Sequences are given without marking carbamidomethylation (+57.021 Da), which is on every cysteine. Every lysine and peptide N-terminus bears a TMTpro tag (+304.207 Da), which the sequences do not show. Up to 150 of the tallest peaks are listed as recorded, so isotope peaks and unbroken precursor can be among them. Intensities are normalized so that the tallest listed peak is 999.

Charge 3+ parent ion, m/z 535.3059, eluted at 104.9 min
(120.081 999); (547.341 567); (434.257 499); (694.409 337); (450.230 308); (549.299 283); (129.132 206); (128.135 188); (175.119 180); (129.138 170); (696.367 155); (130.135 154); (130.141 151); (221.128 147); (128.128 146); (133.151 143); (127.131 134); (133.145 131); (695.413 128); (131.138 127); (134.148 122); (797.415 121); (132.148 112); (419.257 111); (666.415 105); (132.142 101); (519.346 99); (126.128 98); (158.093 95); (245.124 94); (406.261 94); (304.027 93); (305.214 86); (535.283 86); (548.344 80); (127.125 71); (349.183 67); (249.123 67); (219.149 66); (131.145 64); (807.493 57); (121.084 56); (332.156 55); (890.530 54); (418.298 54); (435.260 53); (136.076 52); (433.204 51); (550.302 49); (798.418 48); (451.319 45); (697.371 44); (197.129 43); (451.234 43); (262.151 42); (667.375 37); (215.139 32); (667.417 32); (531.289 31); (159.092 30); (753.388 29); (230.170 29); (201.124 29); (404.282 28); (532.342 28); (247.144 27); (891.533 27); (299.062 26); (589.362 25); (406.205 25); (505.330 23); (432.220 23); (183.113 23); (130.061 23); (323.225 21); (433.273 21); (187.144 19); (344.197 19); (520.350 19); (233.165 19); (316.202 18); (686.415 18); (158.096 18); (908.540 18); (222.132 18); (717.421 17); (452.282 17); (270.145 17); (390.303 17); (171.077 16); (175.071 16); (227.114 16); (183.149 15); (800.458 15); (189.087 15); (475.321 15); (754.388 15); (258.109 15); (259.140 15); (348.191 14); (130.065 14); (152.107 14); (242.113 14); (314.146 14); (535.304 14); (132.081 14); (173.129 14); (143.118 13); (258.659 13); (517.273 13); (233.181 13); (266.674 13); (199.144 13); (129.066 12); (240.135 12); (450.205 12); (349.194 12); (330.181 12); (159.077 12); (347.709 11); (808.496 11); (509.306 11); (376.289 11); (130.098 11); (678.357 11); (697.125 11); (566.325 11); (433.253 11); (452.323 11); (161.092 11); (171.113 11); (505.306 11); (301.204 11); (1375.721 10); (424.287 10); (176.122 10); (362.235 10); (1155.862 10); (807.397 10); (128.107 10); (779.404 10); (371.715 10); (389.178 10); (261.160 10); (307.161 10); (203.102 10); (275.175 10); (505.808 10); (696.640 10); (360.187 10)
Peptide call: ELFLTFVTSSR (0.99)
Formula: C68[13C]7H119N15[15N]2O21; Theoretical neutral mass: 1602.8942 Da; Error: +1.0 ppm; Matched intensity: 84%; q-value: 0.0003; Source protein: Aldehyde oxidase 1 (Aox1, Q9Z0U5); Position in protein: 608-618; Residues whose order the peaks leave open: none
Peak assignments: 120.08 = immonium F, 121.08 = immonium F 13C, 126.13 = tag reporter, 127.13 = tag reporter, 127.13 = tag reporter, 128.13 = tag reporter, 128.14 = tag reporter, 129.13 = tag reporter, 129.14 = tag reporter, 130.14 = tag reporter, 130.14 = tag reporter, 131.14 = tag reporter, 131.15 = tag reporter, 132.14 = tag reporter, 132.15 = tag reporter, 133.15 = tag reporter, 133.15 = tag reporter, 134.15 = tag reporter, 158.09 = y1-NH3, 161.09 = internal TS-CO, 171.08 = internal TS-H2O, 173.13 = internal VT-CO, 175.07 = internal SS, 175.12 = y1, 176.12 = y1 13C, 183.11 = internal VT-H2O, 187.14 = internal LT-CO, 189.09 = internal TS, 197.13 = internal LT-H2O, 201.12 = internal VT, 215.14 = internal LT, 219.15 = internal FV-CO, 221.13 = internal TF-CO, 222.13 = internal TF-CO 13C, 233.17 = internal LF-CO, 245.12 = y2-NH3, 247.14 = internal FV, 249.12 = internal TF, 261.16 = internal LF, 262.15 = y2, 305.21 = intact tag, 330.18 = internal TFV-H2O, 332.16 = y3-NH3, 348.19 = internal TFV, 349.18 = y3, 406.26 = a1, 432.22 = y4-H2O, 433.20 = y4-NH3, 434.26 = b1, 435.26 = b1 13C, 450.23 = y4, 451.23 = y4 13C, 519.35 = a2, 520.35 = a2 13C, 531.29 = y5-H2O, 535.30 = precursor 3+, 547.34 = b2, 548.34 = b2 13C, 549.30 = y5, 550.30 = y5 13C, 666.42 = a3, 667.42 = a3 13C, 678.36 = y6-H2O, 694.41 = b3, 695.41 = b3 13C, 696.37 = y6, 697.37 = y6 13C, 779.40 = y7-H2O, 797.42 = y7, 798.42 = y7 13C, 807.49 = b4, 808.50 = b4 13C, 890.53 = b5-H2O, 891.53 = b5-H2O 13C, 908.54 = b5

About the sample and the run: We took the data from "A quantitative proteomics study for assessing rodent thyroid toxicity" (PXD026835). Organism(s): Rattus norvegicus. For digestion, trypsin was used. Acquired on Q Exactive HF with HCD.